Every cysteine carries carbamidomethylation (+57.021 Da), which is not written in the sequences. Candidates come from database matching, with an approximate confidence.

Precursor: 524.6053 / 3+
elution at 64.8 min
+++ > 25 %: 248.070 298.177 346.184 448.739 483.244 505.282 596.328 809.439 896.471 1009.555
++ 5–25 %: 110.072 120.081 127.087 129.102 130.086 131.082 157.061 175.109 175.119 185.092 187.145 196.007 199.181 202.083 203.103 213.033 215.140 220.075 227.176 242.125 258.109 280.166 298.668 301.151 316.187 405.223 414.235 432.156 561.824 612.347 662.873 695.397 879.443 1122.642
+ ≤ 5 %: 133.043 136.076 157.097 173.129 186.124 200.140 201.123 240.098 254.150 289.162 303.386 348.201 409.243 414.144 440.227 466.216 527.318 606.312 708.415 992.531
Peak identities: 175.119 y1, 289.162 y2, 346.184 y3, 483.244 y4, 242.125 y4²⁺, 596.328 y5, 298.668 y5²⁺, 695.397 y6, 348.201 y6²⁺, 809.439 y7, 405.223 y7²⁺, 896.471 y8, 448.739 y8²⁺, 1009.555 y9, 505.282 y9²⁺, 1122.642 y10, 561.824 y10²⁺, 612.347 y11²⁺, 662.873 y12²⁺, 248.070 b2, 466.216 y4-NH3, 879.443 y8-NH3, 440.227 y8-NH3²⁺, 992.531 y9-NH3, 432.156 b4-H2O, 220.075 a2, 173.129 internal-IS-CO, 175.109 internal-TT-CO, 185.092 internal-TT-H2O, 187.145 internal-TL-CO, 199.181 internal-LI-CO, 201.123 internal-IS, 202.083 internal-SN, 203.103 internal-TT, 215.140 internal-TL, 227.176 internal-LI, 298.177 internal-TTL-H2O, 301.151 internal-SNV, 316.187 internal-TTL, 414.235 internal-ISNV, 110.072 immonium H, 133.043 immonium C(cam)
Match: SCTTLISNVLHGNR, probability 0.99
Mods: only the fixed ones | Elemental formula: C64H110N22O22S | Calculated monoisotopic mass: 1570.7886 Da | Precursor mass error: +3.5 ppm | Matched intensity: 84% | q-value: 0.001 | From protein: Proteasome subunit beta (psmB, Q6LZD4) | Position in protein: 92-105 | Neutral mass: 1570.794 Da | Residues the ladder does not order: S1-C2

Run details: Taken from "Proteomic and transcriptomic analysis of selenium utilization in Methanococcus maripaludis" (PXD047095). Source species: Methanococcus maripaludis. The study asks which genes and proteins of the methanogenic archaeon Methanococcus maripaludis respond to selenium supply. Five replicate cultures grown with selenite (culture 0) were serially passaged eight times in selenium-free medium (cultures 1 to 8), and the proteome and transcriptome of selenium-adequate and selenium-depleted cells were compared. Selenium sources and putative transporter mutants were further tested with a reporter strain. Cell pellets lysed in urea/thiourea, reduced with DTT, alkylated with iodoacetamide, trypsin digested, ZipTip C18 desalted; nanoLC on Acclaim PepMap C18 with label-free DDA on a Q Exactive HF via NanoMate. Conditions of this sample: strain: JJ (DSM 2067); genome: CP026606; material: cells; medium: McSe medium. The sample was digested using trypsin. Ions fragmented via HCD.